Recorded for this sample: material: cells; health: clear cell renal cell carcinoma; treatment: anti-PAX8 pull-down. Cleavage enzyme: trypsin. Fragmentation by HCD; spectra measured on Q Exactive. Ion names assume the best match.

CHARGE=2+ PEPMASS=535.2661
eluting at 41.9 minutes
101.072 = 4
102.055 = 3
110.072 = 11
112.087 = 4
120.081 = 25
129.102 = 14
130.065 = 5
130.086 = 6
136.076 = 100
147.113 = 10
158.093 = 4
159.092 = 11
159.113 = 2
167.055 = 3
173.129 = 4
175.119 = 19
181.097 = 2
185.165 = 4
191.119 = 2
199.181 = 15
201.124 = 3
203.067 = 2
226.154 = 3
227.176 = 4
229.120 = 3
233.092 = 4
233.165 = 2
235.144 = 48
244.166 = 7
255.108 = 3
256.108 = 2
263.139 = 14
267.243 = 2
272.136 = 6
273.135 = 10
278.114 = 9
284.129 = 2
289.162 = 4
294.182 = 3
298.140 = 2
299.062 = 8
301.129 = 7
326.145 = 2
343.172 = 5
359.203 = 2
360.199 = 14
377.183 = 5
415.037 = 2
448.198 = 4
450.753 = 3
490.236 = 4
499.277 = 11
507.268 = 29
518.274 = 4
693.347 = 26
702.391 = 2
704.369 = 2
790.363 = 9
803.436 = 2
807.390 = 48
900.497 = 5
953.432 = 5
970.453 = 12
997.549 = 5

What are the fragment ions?
- 175.119: y1+
- 289.162: y2+
- 360.199: y3+
- 507.268: y4+
- 693.347: y5+
- 807.390: y6+
- 970.453: y7+
- 263.139: b2+
- 377.183: b3+
- 158.093: y1-NH3+
- 272.136: y2-NH3+
- 343.172: y3-NH3+
- 490.236: y4-NH3+
- 790.363: y6-NH3+
- 953.432: y7-NH3+
- 235.144: a2+
- 273.135: int. NW-CO
- 278.114: int. YN
- 301.129: int. NW
- 448.198: int. NWF
- 112.087: Imm-R-NH3
- 120.081: Imm-F
- 136.076: Imm-Y
- 159.092: Imm-W

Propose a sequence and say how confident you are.
1. VYNWFANR (99%)

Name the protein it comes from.
Homeobox-containing protein 1 (HMBOX1, Q6NT76), residues 326 to 333 (other genes whose proteins hold it: 2).